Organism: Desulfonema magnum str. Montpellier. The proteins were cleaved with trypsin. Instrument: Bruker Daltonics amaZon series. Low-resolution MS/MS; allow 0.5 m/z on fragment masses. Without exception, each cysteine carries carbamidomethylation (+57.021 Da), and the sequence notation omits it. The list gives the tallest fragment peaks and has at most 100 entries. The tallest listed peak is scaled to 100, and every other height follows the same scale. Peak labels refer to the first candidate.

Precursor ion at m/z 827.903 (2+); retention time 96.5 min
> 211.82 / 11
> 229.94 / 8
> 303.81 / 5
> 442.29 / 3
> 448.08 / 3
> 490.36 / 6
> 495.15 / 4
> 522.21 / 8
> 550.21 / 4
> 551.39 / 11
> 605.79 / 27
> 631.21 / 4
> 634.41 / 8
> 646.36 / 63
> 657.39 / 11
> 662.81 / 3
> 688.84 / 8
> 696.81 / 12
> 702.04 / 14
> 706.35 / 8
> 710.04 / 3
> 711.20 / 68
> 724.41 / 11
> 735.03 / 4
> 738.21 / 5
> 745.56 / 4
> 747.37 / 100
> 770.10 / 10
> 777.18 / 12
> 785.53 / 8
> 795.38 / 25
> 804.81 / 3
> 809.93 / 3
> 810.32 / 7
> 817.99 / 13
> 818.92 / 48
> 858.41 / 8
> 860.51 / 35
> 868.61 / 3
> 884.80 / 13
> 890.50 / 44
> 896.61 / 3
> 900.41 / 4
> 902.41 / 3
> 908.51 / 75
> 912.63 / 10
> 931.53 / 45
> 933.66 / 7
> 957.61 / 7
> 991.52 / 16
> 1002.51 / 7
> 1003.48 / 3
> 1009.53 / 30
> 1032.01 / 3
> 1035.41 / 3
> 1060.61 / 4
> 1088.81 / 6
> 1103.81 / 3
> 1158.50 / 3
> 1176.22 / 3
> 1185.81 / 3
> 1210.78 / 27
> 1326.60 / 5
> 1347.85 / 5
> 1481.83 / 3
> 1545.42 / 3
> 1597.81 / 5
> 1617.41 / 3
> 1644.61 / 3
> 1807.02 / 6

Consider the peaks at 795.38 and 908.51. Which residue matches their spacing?
The gap comes to 113.13. The residue that fits is leucine or isoleucine (L/I), residue mass 113.08.

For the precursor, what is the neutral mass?
1653.791 Da, where the mass equals 2 times (m/z − 1.00728).

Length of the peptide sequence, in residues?
Number of residues: 15.

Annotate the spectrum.
646.36 y5, 747.37 y6 +T, 860.51 y7 +I, 931.53 y8 +A, 1002.51 y9 +A, 711.20 y13^2, 495.15 b4, 724.41 b7 +GTA, 795.38 b8 +A, 908.51 b9 +I, 1009.53 b10 +T, 702.04 y13-H2O^2, 706.35 b7-H2O, 890.50 b9-H2O, 991.52 b10-H2O, 818.92 p-H2O^2, 1003.48 y9 13C

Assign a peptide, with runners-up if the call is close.
YAPYGTAAITPTCLR
Est. probability: 99%